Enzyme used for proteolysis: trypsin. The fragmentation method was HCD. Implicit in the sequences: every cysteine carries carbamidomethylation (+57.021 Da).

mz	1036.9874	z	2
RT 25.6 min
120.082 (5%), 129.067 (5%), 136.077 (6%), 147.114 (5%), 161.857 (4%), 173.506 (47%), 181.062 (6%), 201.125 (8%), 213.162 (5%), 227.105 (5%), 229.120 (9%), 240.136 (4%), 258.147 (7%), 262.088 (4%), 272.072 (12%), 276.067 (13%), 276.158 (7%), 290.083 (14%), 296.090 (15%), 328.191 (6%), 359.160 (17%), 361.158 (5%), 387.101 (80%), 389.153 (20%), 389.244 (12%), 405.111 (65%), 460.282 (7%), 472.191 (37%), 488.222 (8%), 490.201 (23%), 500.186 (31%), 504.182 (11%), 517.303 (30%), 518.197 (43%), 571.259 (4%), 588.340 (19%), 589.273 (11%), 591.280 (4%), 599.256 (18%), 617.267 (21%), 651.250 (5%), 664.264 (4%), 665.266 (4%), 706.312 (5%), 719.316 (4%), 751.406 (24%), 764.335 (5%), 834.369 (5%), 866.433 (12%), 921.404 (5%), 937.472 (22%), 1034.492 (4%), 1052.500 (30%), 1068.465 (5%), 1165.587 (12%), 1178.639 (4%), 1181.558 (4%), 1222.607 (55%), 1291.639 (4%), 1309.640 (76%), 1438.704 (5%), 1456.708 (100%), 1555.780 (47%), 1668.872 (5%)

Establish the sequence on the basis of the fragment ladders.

Precursor m/z 1036.9874, charge 2+, neutral mass 2071.960 Da.

y series, C-terminal end first, starting from the mass of water plus a proton (19.018):
y1 147.114: +128.096 = K
y2 276.158: +129.044 = E
y3 389.244: +113.086 = L/I
y4 460.282: +71.038 = A
y5 517.303: +57.021 = G
y6 588.340: +71.037 = A
y7 751.406: +163.066 = Y
y8 866.433: +115.027 = D
y9 937.472: +71.039 = A
y10 1052.500: +115.028 = D
y11 1165.587: +113.087 = L/I
y12 1222.607: +57.020 = G
y13 1309.640: +87.033 = S
y14 1456.708: +147.068 = F
y15 1555.780: +99.072 = V
y16 1668.872: +113.092 = L/I
MH+ - last y ion: 404.10 = a stretch of undetermined residues

The b series goes from the N-terminus, and its starting value is a proton (1.007):
b2 290.083: +289.076 = tentatively C(+57.02) + E, order unknown
b3 405.111: +115.028 = D
b4 518.197: +113.086 = L/I
b5 617.267: +99.070 = V
b6 764.335: +147.068 = F

Combined: {289.076}DLVFSGLDADYAGALEK. These steps give only the mass of each gap. Any L could be I.

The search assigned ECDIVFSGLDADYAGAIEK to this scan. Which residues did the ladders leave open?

- EC[Carbamidomethyl]: calculated 289.073, observed 289.076
Calculated mass 2071.941 Da; observed 2071.960 Da.

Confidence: 0.99
Peak assignments: y1+ +K (147.114), y2+ +E (276.158), y3+ +I (389.244), y4+ +A (460.282), y5+ +G (517.303), y6+ +A (588.340), y7+ +Y (751.406), y8+ +D (866.433), y9+ +A (937.472), y10+ +D (1052.500), y11+ +L (1165.587), y12+ +G (1222.607), y13+ +S (1309.640), y14+ +F (1456.708), y15+ +V (1555.780), y16+ +I (1668.872), b2+ +EC (290.083), b3+ +D (405.111), b4+ +I (518.197), b5+ +V (617.267), b6+ +F (764.335), y2-H2O+ (258.147), y10-H2O+ (1034.492), y13-H2O+ (1291.639), y14-H2O+ (1438.704), b2-H2O+ (272.072), b3-H2O+ (387.101), b4-H2O+ (500.186), b5-H2O+ (599.256), a2+ (262.088), a4+ (490.201), a5+ (589.273), internal AG (129.067), internal DI-CO (201.125), internal IV (213.162), internal DI (229.120), internal CD (276.067), internal DIV (328.191), internal CDI (389.153), internal CDIV (488.222), imm. F (120.082), imm. Y (136.077)